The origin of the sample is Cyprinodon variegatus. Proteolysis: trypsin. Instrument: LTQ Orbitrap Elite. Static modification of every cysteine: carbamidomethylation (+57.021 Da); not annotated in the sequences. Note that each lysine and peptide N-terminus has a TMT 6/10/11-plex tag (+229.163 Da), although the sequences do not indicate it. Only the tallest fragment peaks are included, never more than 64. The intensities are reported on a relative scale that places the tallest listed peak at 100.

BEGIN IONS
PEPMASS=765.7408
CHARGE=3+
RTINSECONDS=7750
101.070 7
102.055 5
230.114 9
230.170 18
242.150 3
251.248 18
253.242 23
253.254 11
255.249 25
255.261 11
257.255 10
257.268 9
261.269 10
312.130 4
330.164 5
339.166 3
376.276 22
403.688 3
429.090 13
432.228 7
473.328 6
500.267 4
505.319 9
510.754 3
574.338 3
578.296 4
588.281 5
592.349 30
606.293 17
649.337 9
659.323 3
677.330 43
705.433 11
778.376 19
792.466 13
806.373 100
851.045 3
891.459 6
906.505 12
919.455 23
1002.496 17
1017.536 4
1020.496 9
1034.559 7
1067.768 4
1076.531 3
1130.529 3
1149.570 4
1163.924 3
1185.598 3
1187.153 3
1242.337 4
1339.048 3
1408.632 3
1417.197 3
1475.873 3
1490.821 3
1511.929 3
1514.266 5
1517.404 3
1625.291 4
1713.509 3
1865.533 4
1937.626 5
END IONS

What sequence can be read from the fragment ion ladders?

A neutral mass of 2294.201 Da follows from the precursor at m/z 765.7408 with charge 3+.

y series, read from the C-terminus, beginning at water plus a proton (19.018):
y1 376.276: +357.258 = K(+229.16)
y2 505.319: +129.043 = E
y3 592.349: +87.030 = S
y4 705.433: +113.084 = L/I
y5 792.466: +87.033 = S
y6 906.505: +114.039 = N
y7 1034.559: +128.054 = Q
Subtract the last y ion from the whole peptide (MH+): 1260.65 = a gap, left open

b ions read from the N-terminal end; the starting point is a proton (1.007):
b2 432.228: +431.221 = possibly A + M, or D + S, after taking off the terminal +229.16 (order not shown)
b4 606.293: +174.065 = a mass that would fit S + S
b5 677.330: +71.037 = A
b6 806.373: +129.043 = E
b7 919.455: +113.082 = L/I
b8 1020.496: +101.041 = T

Given the precursor mass, the b ion at 1020.496 and the y ion at 1034.559 break bonds that are 241.16 apart: possibly L/I + Q (order not shown)

Result: (431.221 Da)(174.065 Da)AELT(241.16 Da)QNSLSEK, incomplete where a mass is shown. L is written for L/I.

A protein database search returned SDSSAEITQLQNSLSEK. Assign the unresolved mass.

431.221 Da is [+229.1629]-SD, whose residues add up to 431.222.
174.065 Da is SS, whose residues add up to 174.064.
241.16 Da is QL, whose residues add up to 241.143.
Its calculated mass is 2294.201 Da, and the precursor gives 2294.201.

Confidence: firm, 99%
Explained peaks:
* 101.070 = imm. Q
* 102.055 = imm. E
* 230.114 = internal TQ
* 230.170 = whole tag
* 242.150 = internal QL
* 330.164 = internal LSE
* 376.276 = y1
* 432.228 = b2
* 505.319 = y2
* 574.338 = y3-H2O
* 578.296 = a4
* 588.281 = b4-H2O
* 592.349 = y3
* 606.293 = b4
* 649.337 = a5
* 659.323 = b5-H2O
* 677.330 = b5
* 705.433 = y4
* 778.376 = a6
* 792.466 = y5
* 806.373 = b6
* 891.459 = a7
* 906.505 = y6
* 919.455 = b7
* 1002.496 = b8-H2O
* 1017.536 = y7-NH3
* 1020.496 = b8
* 1034.559 = y7